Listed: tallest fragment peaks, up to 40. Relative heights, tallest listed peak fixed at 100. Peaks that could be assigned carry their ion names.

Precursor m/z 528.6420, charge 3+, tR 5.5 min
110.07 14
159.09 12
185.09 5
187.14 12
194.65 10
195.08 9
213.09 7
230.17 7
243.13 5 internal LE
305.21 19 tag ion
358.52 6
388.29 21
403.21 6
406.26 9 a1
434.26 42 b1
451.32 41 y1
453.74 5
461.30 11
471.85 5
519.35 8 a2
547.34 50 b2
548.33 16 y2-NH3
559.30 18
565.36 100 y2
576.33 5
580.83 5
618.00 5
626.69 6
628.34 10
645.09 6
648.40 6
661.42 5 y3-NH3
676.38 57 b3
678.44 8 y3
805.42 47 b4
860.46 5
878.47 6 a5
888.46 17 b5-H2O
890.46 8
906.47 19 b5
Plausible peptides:
* [TMTpro]-ELEETLNK[TMTpro], probability 0.99
PTMs: a TMTpro tag on the N-terminus and a TMTpro tag on K8
Mass error: -1.4 ppm
Intensity explained: 69%
Bonds covered: 7 of 7
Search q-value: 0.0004
Source protein: CLIP-associating protein 2 (CLASP2, O75122)
Protein positions: 87-94
Precursor neutral mass: 1582.904 Da

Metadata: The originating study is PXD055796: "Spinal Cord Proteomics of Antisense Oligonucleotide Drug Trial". The sample was prepared from Homo sapiens. The sample: run type: fraction series; material: spinal cord tissue; extract: high-pH reversed-phase peptide fraction; fraction: 58. Protease: trypsin. Acquired on Orbitrap Astral with HCD.